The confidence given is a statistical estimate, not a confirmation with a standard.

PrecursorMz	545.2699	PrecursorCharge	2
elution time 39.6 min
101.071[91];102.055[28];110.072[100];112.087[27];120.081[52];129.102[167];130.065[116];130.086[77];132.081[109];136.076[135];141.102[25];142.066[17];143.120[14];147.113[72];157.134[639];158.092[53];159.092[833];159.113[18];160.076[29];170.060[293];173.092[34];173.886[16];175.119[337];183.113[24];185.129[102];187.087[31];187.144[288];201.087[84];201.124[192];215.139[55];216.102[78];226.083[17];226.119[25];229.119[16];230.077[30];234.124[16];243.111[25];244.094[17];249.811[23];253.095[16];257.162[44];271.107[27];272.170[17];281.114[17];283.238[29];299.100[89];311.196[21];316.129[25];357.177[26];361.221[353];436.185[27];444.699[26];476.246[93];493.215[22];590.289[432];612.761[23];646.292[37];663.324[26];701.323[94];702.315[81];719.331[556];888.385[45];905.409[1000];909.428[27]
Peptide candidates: {"AIWENDSVR": 0.99}
Formula: C47H72N14O16
Calculated monoisotopic mass: 1088.5251 Da
Matched intensity: 64%
Source protein: Uncharacterized protein (FUT82_03980, A0A0B7GXF1)
Location: 147-155
Neutral mass: 1088.525 Da
Matched peaks: 905.409 is y7, 159.092 is W immonium, 157.134 is a2, 719.331 is y6, 590.289 is y5, 361.221 is y3, 175.119 is y1, 185.129 is b2, 701.323 is y6-H2O, 476.246 is y4, 158.092 is y1-NH3, 888.385 is y7-NH3, 257.162 is y2-NH3, 230.077 is int. ND, 102.055 is E immonium, 112.087 is R-NH3 immonium, 444.699 is y7-NH3^2, 316.129 is int. WE, 244.094 is int. EN, 226.083 is int. EN-H2O

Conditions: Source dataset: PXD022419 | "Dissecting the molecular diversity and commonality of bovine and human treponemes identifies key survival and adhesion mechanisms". Enzyme: trypsin. The experiment used Q Exactive as its mass spectrometer.